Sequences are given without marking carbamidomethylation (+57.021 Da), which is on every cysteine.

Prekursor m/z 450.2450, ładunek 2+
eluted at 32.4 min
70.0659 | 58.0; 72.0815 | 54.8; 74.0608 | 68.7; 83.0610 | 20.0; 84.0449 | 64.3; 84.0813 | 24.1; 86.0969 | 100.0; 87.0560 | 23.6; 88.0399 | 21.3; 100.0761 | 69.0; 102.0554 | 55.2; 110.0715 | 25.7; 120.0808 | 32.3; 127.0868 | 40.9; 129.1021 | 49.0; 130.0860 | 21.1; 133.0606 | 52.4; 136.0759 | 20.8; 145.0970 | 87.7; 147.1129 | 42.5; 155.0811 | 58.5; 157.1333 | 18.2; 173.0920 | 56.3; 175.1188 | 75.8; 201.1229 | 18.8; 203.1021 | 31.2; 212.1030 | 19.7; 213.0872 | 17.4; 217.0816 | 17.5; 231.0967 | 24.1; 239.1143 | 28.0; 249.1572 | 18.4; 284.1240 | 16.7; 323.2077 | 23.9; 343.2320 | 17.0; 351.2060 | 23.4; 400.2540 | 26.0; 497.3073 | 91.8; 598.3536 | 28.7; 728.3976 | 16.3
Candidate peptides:
  ATETPGPVK (prob. 99%)
Modified residues: none; Mass error: -0.6 ppm; Share of listed intensity explained: 54%; Bond coverage: 6 of 8; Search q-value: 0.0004; Protein match: Titin isoform X1 (ttn.1, A0AC58GHJ4); Taxon: Danio rerio; Neutral mass: 898.475 Da; Stretches of unproven order: A1-T2, P7-V8
Interpreted peaks:
70.0659 | 58.0 (P immonium); 72.0815 | 54.8 (V immonium); 74.0608 | 68.7 (T immonium); 83.0610 | 20.0 (?); 84.0449 | 64.3 (E-H2O immonium); 84.0813 | 24.1 (K-NH3 immonium); 86.0969 | 100.0 (?); 87.0560 | 23.6 (?); 88.0399 | 21.3 (?); 100.0761 | 69.0 (?); 102.0554 | 55.2 (E immonium); 110.0715 | 25.7 (?); 120.0808 | 32.3 (?); 127.0868 | 40.9 (?); 129.1021 | 49.0 (y1-H2O); 130.0860 | 21.1 (y1-NH3); 133.0606 | 52.4 (?); 136.0759 | 20.8 (?); 145.0970 | 87.7 (a2); 147.1129 | 42.5 (y1); 155.0811 | 58.5 (b2-H2O); 157.1333 | 18.2 (?); 173.0920 | 56.3 (b2); 175.1188 | 75.8 (?); 201.1229 | 18.8 (?); 203.1021 | 31.2 (?); 212.1030 | 19.7 (?); 213.0872 | 17.4 (?); 217.0816 | 17.5 (?); 231.0967 | 24.1 (?); 239.1143 | 28.0 (?); 249.1572 | 18.4 (y5 2+); 284.1240 | 16.7 (b3-H2O); 323.2077 | 23.9 (?); 343.2320 | 17.0 (y3); 351.2060 | 23.4 (?); 400.2540 | 26.0 (y4); 497.3073 | 91.8 (y5); 598.3536 | 28.7 (y6); 728.3976 | 16.3 (?)

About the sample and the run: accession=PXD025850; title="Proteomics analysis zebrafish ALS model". Sample organism: Danio rerio. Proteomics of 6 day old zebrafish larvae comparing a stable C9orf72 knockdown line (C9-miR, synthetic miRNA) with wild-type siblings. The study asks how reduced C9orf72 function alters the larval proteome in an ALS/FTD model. Recorded for this sample: material: whole larvae; time: 6 days post fertilization. Proteins were subjected to digestion with trypsin. Acquisition was done on Q Exactive.